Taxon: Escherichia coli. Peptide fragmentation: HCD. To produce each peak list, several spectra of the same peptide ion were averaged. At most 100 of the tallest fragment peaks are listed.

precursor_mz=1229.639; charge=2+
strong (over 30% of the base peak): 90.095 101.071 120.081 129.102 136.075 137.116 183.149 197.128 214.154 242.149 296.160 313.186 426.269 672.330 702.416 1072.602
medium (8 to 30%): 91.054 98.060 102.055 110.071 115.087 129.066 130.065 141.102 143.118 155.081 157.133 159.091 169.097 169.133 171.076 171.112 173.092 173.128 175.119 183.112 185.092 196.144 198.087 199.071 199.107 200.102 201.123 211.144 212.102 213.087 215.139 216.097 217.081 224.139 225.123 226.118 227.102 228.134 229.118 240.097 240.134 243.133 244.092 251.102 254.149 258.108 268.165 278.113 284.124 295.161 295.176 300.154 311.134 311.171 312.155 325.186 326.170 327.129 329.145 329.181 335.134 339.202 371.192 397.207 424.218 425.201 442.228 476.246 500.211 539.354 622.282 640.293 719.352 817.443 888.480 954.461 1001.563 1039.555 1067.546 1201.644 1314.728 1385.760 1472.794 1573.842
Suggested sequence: QLAEQSLDTSALEALADYIIQR[+10.0083]
Probability: 0.99
Share of listed intensity explained: 39%
Protein's organism: Escherichia coli
Fragment annotation: 101.071 is a1+; 102.055 is imm. E; 136.075 is imm. Y; 214.154 is a2+; 224.139 is b2-H2O+; 225.123 is b2-NH3+; 242.149 is b2+; 295.176 is b3-H2O+; 296.160 is b3-NH3+; 300.154 is int(LAD); 311.134 is int(AEQ-H2O); 311.171 is int(QSL-H2O); 313.186 is b3+; 329.145 is int(AEQ); 329.181 is int(QSL); 371.192 is int(ALAD); 424.218 is b4-H2O+; 425.201 is b4-NH3+; 426.269 is y3+; 442.228 is b4+; 539.354 is y4+; 640.293 is b6-NH3+; 702.416 is y5+; 817.443 is y6+; 888.480 is y7+; 1001.563 is y8+; 1072.602 is y9+; 1201.644 is y10+; 1314.728 is y11+; 1385.760 is y12+; 1472.794 is y13+; 1573.842 is y14+